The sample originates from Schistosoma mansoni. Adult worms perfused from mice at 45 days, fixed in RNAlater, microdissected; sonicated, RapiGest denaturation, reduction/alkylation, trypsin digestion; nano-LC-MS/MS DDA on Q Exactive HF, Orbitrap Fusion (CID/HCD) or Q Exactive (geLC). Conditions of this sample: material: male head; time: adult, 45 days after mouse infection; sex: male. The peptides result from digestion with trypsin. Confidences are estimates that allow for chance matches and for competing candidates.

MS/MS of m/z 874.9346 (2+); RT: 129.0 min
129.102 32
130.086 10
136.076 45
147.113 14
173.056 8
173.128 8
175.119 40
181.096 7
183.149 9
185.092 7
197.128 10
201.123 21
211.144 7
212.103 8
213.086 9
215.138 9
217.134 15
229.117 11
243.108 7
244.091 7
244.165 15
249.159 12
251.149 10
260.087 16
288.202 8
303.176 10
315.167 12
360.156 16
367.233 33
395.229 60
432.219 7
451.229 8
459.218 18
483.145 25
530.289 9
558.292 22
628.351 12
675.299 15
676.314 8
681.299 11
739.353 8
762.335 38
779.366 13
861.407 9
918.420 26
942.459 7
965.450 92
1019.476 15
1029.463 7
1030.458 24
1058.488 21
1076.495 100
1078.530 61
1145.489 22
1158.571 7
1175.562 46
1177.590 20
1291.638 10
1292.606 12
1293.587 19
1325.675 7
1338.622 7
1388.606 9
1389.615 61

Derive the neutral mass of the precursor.
1747.855 Da = 2 × (m/z − 1.00728).

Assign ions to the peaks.
m/z 175.119: y1 +R
m/z 739.353: y6
m/z 965.450: y8 +PE
m/z 1078.530: y9 +L
m/z 1177.590: y10 +V
m/z 1291.638: y11 +N
m/z 229.117: b2 +DL
m/z 201.123: a2
m/z 136.076: immonium Y

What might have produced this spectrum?
  DLTQNVLPEC[+57.0215]VAAYR - secure, 99%

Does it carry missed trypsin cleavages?
The peptide contains none.

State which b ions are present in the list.
b2.

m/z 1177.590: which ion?
At m/z 1177.590 the ion is y10, which denotes the last 10 residues (VLPECVAAYR), charge 1+.

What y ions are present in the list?
y1, y6, y8, y9, y10 and y11.